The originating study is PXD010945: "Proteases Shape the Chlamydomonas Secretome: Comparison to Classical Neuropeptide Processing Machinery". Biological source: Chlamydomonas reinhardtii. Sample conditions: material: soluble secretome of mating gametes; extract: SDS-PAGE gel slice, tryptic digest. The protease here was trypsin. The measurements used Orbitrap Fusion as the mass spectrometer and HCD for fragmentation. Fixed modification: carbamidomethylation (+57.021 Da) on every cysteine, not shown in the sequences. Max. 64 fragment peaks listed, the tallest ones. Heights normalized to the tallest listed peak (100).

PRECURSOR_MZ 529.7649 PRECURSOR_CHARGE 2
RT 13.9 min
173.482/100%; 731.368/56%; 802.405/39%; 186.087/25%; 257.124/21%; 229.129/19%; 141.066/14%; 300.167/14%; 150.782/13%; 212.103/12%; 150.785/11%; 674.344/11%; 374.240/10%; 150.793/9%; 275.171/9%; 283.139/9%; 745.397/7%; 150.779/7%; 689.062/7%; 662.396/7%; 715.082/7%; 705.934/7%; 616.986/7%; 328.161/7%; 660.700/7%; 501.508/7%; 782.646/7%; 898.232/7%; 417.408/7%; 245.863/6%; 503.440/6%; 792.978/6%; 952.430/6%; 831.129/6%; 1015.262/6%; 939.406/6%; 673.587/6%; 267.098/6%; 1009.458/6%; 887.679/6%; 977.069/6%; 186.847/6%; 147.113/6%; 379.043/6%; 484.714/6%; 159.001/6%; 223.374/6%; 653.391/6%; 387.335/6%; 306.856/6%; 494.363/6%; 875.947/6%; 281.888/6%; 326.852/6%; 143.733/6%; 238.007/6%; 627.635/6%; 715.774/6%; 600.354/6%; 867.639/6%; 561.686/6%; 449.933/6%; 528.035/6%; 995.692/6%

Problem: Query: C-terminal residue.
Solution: It is lysine (K).

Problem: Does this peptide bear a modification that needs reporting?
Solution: No modifications to list.

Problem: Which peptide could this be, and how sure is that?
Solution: GGAAAGGGADVQK
Match probability: 99%

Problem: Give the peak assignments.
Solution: 147.113 = y1 +K; 275.171 = y2 +Q; 374.240 = y3 +V; 674.344 = y7; 731.368 = y8 +G; 802.405 = y9 +A; 186.087 = b3 +GGA; 257.124 = b4 +A; 328.161 = b5 +A; 229.129 = a4; 300.167 = a5

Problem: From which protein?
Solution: Ribosome-recycling factor, chloroplastic (CHLRE_03g156050v5, A0A2K3DW10), residues 76 to 88.

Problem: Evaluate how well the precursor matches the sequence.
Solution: The calculated m/z equals 529.7649; accordingly, the error equals 0.0 ppm.

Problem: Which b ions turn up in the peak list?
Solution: b3, b4 and b5.

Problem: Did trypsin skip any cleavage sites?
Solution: Zero.